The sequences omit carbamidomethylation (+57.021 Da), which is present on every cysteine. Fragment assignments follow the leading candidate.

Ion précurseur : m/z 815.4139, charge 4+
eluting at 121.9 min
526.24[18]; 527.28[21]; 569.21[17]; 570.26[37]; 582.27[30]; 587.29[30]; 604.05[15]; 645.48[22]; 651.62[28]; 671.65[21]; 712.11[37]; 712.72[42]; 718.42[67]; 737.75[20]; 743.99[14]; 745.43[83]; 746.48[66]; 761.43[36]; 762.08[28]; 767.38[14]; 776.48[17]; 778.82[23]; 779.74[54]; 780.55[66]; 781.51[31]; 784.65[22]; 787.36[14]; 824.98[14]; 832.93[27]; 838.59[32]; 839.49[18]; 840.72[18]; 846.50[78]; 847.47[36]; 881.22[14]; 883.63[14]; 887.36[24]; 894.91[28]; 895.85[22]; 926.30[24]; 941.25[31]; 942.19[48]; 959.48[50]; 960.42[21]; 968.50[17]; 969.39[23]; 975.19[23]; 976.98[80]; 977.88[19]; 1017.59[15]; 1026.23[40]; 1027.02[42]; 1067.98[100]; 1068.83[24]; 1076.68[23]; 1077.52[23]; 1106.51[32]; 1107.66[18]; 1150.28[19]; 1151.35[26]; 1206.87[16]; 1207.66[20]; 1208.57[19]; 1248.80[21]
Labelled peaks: y5 (582.27); y6 (745.43); y7 (846.50); y8 (959.48); y9 (1106.51); y10 (1207.66); b7 (881.22); b17^2+ (941.25); b18^2+ (976.98); b19^2+ (1026.23); b20^3+ (718.42); b22^2+ (1206.87); b19-H2O^2+ (1017.59); b15^2+ or y15^2+ (840.72); y7 iso1 (847.47); y8 iso1 (960.42); y9 iso1 (1107.66)
Likeliest peptide: SR[+10.0083]QELEQHSVDTASTSDAVTFITYVQSLK[+8.0142], 0.99
Modifications: a heavy SILAC label on R2 and a heavy SILAC label on K29
Formula: C127[13C]12H222N32[15N]6O51
Theoretical neutral mass: 3257.6171 Da
Precursor mass error: +2.9 ppm
Intensity explained: 33%
Bonds covered: 9 of 28
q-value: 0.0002
Source protein: Cytoplasmic dynein 1 heavy chain 1 (DYNC1H1, Q14204)
Taxon: Homo sapiens
Measured neutral mass: 3257.626 Da
Stretches of unproven order: S1-Q7, H8-D17, V25-K29

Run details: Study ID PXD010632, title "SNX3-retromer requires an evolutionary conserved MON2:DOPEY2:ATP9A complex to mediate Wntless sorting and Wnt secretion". Biological source: Homo sapiens. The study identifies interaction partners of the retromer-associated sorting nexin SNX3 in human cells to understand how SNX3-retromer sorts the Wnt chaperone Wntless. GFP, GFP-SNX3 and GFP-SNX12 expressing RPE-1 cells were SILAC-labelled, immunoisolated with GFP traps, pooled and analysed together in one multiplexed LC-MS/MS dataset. Conditions of this sample: strain: RPE-1; material: cell lysate; extract: GFP nanotrap immunoprecipitation; silac channels: GFP (light), GFP-SNX3 (medium), GFP-SNX12 (heavy). The protease here was trypsin. Run on LTQ Orbitrap Velos, fragmented with CID. Fragment tolerance: 0.5 m/z.